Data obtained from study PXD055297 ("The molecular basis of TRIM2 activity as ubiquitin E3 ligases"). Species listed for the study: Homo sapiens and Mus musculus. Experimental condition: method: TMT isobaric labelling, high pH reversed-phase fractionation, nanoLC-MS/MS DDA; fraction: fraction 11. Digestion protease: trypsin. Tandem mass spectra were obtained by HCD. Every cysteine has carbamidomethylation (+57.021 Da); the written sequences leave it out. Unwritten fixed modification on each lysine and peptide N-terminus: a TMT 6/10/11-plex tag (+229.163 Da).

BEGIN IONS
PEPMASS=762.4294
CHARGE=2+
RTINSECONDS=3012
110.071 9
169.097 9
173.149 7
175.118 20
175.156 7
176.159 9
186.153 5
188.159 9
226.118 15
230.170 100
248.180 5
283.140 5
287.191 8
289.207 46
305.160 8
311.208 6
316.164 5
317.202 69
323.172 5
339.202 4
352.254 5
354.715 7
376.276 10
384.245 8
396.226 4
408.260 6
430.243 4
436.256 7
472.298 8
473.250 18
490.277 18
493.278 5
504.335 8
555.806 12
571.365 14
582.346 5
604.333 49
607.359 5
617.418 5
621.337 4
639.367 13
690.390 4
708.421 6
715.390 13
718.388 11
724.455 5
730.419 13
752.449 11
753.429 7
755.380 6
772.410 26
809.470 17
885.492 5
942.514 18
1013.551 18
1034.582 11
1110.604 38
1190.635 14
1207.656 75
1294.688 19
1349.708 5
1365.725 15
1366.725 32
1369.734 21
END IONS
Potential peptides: {"SPPAGLGPQPAFR": 0.99}
Modifications: only the fixed ones
Elemental formula: C67[13C]4H111N18[15N]O18
Mass error: -1.1 ppm
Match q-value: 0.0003
Protein: Plexin-A1 (Plxna1, P70206)
Location: 28-40
Explained peaks:
ion	m/z
y1	175.118
y4	490.277
y6	715.390
y7	772.410
y8	885.492
y9	942.514
y10	1013.551
y11	1110.604
y11^2	555.806
y12	1207.656
y12^2	604.333
b1	317.202
b4	582.346
b5	639.367
b6	752.449
b7	809.470
b9	1034.582
y2-NH3	305.160
y4-NH3	473.250
y7-NH3	755.380
y12-NH3	1190.635
a1	289.207
a6	724.455
prec-H2O^2	753.429
int. PA	169.097
int. PQ	226.118
int. GPQ	283.140
int. PAF	316.164
int. PQP	323.172
int. PAGL	339.202
int. LGPQ	396.226
int. PPAGL	436.256
int. PPAGLG	493.278
whole tag	230.170